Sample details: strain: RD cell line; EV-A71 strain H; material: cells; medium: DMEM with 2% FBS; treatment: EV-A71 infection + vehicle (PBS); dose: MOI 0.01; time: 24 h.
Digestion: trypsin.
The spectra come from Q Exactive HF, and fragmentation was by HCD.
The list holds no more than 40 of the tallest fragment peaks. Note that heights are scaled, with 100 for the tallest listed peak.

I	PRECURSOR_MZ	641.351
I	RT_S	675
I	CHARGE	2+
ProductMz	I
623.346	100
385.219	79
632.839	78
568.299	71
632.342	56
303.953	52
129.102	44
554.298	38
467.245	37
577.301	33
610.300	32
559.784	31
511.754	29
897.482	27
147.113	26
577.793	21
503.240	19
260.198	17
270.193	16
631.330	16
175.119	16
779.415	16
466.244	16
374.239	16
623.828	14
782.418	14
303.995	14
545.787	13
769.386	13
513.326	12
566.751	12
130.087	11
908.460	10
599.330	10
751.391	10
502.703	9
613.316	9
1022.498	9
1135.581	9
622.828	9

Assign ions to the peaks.
147.113 (y1), 260.198 (y2), 374.239 (y3), 769.386 (y6), 897.482 (y7), 270.193 (b2), 385.219 (b3), 779.415 (b6), 908.460 (b7), 1022.498 (b8), 511.754 (b8++), 1135.581 (b9), 568.299 (b9++), 129.102 (y1-H2O), 130.087 (y1-NH3), 554.298 (y9-H2O++), 503.240 (b8-NH3++), 559.784 (b9-NH3++), 632.342 (precursor-H2O++), 632.839 (precursor-NH3++)

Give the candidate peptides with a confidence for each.
RLN[+0.9840]KHEENLK - secure, 99%

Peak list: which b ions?
b2, b3, b6, b7, b8 and b9.

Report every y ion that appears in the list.
y1, y2, y3, y6 and y7.

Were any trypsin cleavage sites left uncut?
Yes; the enzyme missed 2, after R1 and K4.